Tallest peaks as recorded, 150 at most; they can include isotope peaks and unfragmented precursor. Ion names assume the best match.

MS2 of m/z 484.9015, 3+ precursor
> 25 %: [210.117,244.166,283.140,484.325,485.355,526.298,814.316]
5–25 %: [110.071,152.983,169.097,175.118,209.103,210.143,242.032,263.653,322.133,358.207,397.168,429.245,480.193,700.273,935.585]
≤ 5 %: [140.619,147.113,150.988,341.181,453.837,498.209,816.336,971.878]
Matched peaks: 110.07 imm(H), 147.11 y1, 169.10 internal PA, 209.10 b2, 244.17 y2, 263.65 y5++, 283.14 internal PAN, 322.13 b3-H2O, 341.18 y3-NH3, 358.21 y3, 397.17 b4, 429.25 y4, 498.21 b5, 526.30 y5, 700.27 b7, 814.32 b8
Shortlist: {"HAMGTSDNIPANPK": "very strong, 99%"}
Modified residues: none; Monoisotopic mass: 1451.6827 Da; Precursor error: -0.0 ppm; Share of listed intensity explained: 60%; Backbone bonds with an ion: 10 of 13; Species: Bacillus subtilis; Order not fixed by the main ion series: H1-A2, M3-G4, S6-D7

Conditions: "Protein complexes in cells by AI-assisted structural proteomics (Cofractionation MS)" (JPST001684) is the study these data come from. This sample is of Bacillus subtilis subsp. subtilis str. 168 origin. The sample: strain: 168. The proteins had been digested by trypsin. For these measurements the instrument was Q Exactive.